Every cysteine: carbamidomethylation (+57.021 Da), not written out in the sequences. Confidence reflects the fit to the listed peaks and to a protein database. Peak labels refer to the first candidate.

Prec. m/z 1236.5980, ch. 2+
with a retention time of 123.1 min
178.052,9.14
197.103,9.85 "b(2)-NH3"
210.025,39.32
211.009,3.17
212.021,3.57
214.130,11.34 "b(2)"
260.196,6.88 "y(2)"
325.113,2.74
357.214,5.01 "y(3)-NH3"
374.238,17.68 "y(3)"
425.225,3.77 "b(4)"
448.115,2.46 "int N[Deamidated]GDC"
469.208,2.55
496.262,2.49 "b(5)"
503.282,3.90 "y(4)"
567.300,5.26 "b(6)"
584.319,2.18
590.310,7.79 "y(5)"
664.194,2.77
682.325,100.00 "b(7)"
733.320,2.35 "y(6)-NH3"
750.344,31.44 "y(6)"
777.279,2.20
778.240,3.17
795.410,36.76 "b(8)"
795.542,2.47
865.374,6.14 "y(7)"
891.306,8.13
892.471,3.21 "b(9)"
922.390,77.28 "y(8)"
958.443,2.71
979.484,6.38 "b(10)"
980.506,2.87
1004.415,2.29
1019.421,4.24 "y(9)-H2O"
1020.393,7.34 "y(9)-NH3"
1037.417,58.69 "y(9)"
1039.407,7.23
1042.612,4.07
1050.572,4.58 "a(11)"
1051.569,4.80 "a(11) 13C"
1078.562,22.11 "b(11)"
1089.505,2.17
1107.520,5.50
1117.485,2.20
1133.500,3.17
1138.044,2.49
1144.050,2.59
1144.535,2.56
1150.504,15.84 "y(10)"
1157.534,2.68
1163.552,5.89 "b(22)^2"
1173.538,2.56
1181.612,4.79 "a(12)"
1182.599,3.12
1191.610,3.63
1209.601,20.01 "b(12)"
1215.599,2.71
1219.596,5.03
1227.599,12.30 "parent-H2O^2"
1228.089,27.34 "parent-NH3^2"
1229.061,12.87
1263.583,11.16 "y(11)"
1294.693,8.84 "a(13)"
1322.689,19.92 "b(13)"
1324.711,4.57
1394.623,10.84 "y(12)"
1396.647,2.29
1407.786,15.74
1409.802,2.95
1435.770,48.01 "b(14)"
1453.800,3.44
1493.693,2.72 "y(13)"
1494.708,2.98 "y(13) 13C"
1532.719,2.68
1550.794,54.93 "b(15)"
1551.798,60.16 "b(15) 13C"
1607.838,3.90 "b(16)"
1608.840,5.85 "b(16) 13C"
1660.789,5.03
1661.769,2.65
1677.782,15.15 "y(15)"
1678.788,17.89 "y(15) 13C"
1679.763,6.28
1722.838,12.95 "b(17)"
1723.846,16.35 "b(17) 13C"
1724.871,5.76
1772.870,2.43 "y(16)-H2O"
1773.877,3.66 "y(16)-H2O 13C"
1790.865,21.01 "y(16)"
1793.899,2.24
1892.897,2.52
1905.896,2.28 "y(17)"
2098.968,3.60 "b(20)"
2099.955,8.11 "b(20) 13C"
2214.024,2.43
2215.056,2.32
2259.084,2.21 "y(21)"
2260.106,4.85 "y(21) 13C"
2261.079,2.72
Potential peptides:
* GRPNAADLPSVMLLN[Deamidated]GDCSENLK | 99%
Elemental formula: C102H170N30O37S2
Calculated mass: 2471.1785 Da
Explained intensity: 80%
Bonds covered: 20 of 22
Organism: Mus musculus
Order not shown by the fragments: G1-R2, P3-N4

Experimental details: The study covers Homo sapiens and Mus musculus. Digestion: trypsin. Instrument | Q Exactive.